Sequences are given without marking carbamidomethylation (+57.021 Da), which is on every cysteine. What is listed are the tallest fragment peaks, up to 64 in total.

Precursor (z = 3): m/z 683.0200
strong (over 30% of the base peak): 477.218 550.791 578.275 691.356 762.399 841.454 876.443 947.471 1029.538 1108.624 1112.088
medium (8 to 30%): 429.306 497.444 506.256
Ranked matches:
* STSLKVQGGGNAANALTCAAR, probability 0.90
Modifications: only the fixed ones
Precursor mass error: +5.1 ppm
Explained intensity: 79%
Measured neutral mass: 2046.038 Da
Residues whose order the peaks leave open: S1-N11, C18-R21
Fragment assignments: y8 876.443; b12^2 550.791; y6 691.356; y5 578.275; y9 947.471; b11 1029.538; b9-17 841.454; y7 762.399; y4 477.218

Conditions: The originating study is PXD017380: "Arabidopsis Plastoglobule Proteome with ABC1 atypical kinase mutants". In terms of species, the sample is from Arabidopsis thaliana. The sample: strain: Col-0; time: 2.5 weeks growth; medium: soil, 16 hour photoperiod. Enzymatic digestion was performed using trypsin. Acquisition was done on Q Exactive.